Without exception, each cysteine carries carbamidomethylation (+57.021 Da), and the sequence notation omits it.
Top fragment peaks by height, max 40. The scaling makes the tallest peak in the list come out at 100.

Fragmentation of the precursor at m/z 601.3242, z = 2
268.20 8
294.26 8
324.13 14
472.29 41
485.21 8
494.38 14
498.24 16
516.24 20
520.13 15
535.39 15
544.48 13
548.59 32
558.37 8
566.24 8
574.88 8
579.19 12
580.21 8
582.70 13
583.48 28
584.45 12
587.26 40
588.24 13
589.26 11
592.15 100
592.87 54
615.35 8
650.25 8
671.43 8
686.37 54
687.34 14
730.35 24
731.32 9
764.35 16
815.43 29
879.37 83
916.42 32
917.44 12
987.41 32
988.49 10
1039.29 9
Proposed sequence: ITATEVDPSLR 99%
PTMs: none
Molecular formula: C51H88N14O19
Theoretical neutral mass: 1200.6350 Da
Mass error: -1.0 ppm
Intensity explained: 57%
Cleavages seen: 6 of 10
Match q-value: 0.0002
Neutral mass: 1200.634 Da
Residues the ladder does not order: I1-T2, P8-R11
Fragment annotation:
| m/z | ion |
|---|---|
| 268.20 | b3-H2O |
| 294.26 | y5^2 |
| 472.29 | y4 |
| 485.21 | y9-H2O^2 |
| 494.38 | y9^2 |
| 498.24 | b5-H2O |
| 516.24 | b5 |
| 587.26 | y5 |
| 588.24 | y5+i |
| 592.15 | parent-H2O^2 |
| 615.35 | b6 |
| 686.37 | y6 |
| 687.34 | y6+i |
| 730.35 | b7 |
| 731.32 | b7+i |
| 815.43 | y7 |
| 916.42 | y8 |
| 917.44 | y8+i |
| 987.41 | y9 |
| 988.49 | y9+i |

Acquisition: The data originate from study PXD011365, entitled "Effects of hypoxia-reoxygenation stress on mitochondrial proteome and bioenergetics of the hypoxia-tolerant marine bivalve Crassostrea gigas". Organism(s): Magallana gigas. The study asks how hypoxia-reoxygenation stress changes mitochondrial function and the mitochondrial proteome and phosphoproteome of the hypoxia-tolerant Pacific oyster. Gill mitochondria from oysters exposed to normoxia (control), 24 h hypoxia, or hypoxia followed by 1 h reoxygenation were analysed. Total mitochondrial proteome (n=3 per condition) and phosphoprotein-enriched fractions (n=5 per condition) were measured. Recorded for this sample: material: gill mitochondria; extract: phosphoprotein-enriched mitochondrial proteins. The peptides result from digestion with trypsin. MS2 resolution: low (0.5 m/z tolerance).